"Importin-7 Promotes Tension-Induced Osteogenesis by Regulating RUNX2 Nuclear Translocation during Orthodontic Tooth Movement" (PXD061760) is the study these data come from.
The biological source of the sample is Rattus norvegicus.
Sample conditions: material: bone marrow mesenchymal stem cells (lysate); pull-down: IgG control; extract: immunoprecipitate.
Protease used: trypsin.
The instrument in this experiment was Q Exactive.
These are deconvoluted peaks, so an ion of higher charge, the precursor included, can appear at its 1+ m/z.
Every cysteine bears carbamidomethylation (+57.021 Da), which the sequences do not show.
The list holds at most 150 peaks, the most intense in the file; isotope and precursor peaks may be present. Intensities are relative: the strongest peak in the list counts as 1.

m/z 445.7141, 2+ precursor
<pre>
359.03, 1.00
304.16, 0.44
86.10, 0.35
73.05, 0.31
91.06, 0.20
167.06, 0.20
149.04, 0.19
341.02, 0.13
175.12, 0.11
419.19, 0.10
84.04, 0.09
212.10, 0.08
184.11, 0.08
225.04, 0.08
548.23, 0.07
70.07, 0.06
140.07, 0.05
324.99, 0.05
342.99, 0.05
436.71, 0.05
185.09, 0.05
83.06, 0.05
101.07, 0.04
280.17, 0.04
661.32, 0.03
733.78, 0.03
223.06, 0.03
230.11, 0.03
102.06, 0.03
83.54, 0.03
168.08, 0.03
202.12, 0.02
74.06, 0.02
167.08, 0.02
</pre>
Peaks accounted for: imm T (74.06); imm E-H2O (84.04); imm L/I (86.10); a(1)+ (101.07); imm E (102.06); y(1)+ (175.12); a(2)+ (202.12); b(2)-H2O+ (212.10); b(2)+ (230.11); y(2)+ (304.16); y(3)+ (419.19); parent-H2O++ (436.71); y(4)+ (548.23); y(5)+ (661.32)
Likeliest peptide: QTLEN[Deamidated]ER
Match probability: 0.99
Mods: deamidation on N5
Theoretical neutral mass: 889.4141 Da
Mass error: -0.5 ppm
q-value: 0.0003
From protein: Myosin-9 (Myh9, Q62812)
Position in protein: 1220-1226
Observed mass: 889.414 Da
Residues the ladder does not order: Q1-T2